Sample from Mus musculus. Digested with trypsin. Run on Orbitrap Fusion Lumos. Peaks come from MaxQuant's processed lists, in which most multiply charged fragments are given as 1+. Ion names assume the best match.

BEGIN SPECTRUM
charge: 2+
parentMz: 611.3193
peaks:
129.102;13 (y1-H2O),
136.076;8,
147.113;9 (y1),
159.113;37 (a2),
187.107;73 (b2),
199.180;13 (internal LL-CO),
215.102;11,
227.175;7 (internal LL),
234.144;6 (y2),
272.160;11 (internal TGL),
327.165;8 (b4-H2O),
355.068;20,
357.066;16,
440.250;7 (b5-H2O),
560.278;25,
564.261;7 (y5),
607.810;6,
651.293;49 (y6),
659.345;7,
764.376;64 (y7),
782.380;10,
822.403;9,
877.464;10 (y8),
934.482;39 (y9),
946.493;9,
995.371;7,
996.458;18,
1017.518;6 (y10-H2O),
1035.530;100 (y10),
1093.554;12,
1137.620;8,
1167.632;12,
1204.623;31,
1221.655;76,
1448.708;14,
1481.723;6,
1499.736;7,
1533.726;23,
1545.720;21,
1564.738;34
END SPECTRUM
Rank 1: SVTGLLSQSDSK
Conf.: 99%
Chemical formula: C50H88N14O21
Calculated monoisotopic mass: 1220.6248 Da
Precursor error: -0.7 ppm
Explained intensity: 54%
Bond coverage: 8 of 11
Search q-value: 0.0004
Protein: Myosin-9 (Myh9, Q8VDD5)
Residues: 1284-1295
Precursor neutral mass: 1220.624 Da
Residues whose order the peaks leave open: S1-V2, Q8-D10